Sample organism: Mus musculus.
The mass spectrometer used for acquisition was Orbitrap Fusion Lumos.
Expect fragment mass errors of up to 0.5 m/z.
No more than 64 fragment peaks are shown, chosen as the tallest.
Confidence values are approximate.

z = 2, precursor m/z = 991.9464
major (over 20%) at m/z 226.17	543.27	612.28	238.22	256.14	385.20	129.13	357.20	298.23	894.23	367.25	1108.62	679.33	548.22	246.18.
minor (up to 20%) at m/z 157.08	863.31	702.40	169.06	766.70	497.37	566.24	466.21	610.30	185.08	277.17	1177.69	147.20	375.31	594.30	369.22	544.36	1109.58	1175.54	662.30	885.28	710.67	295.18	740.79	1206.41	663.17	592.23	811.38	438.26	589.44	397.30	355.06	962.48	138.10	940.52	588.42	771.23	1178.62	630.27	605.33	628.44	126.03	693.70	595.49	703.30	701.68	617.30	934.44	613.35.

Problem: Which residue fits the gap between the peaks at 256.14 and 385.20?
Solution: Spacing 129.06 -> glutamate (E), residue mass 129.04.

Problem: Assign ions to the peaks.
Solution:
m/z 147.20: y1 +K
m/z 246.18: y2 +V
m/z 375.31: y3 +E
m/z 543.27: y5 +PA
m/z 1109.58: y10
m/z 185.08: b2 +SP
m/z 256.14: b3 +A
m/z 385.20: b4 +E
m/z 610.30: b6 +PK
m/z 129.13: y1-H2O
m/z 612.28: y6-H3PO4
m/z 811.38: y8-H3PO4
m/z 940.52: y9-H3PO4
m/z 1108.62: y11-H3PO4
m/z 702.40: y13-H3PO4^2
m/z 238.22: b3-H2O
m/z 367.25: b4-H2O
m/z 592.23: b6-H2O
m/z 679.33: b7-H3PO4
m/z 1175.54: b12-H3PO4
m/z 588.42: b12-H3PO4^2
m/z 157.08: a2
m/z 357.20: a4 or y3-H2O
m/z 544.36: y5+i
m/z 613.35: y6-H3PO4+i

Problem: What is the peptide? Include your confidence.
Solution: SPAEPKS[+79.9663]PAEAKS[+79.9663]PAEVK [99%]

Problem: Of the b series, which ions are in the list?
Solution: b2, b3, b4 and b6.

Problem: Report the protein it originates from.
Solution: Neurofilament heavy polypeptide (Nefh, P19246), residues 685 to 702.

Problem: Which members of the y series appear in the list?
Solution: y1, y2, y3, y5 and y10.

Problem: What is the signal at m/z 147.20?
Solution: m/z 147.20 represents y1, namely the last residue (K), charge 1+.